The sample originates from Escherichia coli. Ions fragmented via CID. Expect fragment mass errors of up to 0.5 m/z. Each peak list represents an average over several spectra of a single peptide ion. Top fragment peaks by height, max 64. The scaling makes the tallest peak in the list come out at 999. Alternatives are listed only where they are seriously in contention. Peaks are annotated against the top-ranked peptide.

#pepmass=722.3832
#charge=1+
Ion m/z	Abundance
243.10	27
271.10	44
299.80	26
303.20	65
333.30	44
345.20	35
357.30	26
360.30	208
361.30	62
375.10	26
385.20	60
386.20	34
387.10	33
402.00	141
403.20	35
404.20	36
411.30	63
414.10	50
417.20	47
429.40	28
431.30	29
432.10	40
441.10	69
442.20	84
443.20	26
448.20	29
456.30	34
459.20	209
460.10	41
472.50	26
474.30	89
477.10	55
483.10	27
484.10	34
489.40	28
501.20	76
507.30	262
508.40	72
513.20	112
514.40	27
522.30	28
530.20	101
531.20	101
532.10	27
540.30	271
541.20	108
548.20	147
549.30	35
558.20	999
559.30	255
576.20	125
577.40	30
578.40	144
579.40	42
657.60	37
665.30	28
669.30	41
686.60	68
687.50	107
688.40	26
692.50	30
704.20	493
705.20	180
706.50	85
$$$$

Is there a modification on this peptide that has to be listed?
No modification to report.

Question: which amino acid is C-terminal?
Lysine, symbol K.

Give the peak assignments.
[(360.30, "y4"), (507.30, "y5 +F"), (578.40, "y6 +A"), (576.20, "b7"), (459.20, "b6-18"), (558.20, "b7-18"), (548.20, "a7"), (704.20, "p-18"), (361.30, "y4 isotope"), (460.10, "b6-18 isotope"), (508.40, "y5 isotope"), (559.30, "b7-18 isotope"), (579.40, "y6 isotope")]

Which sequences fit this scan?
GSAFGGVK (99%)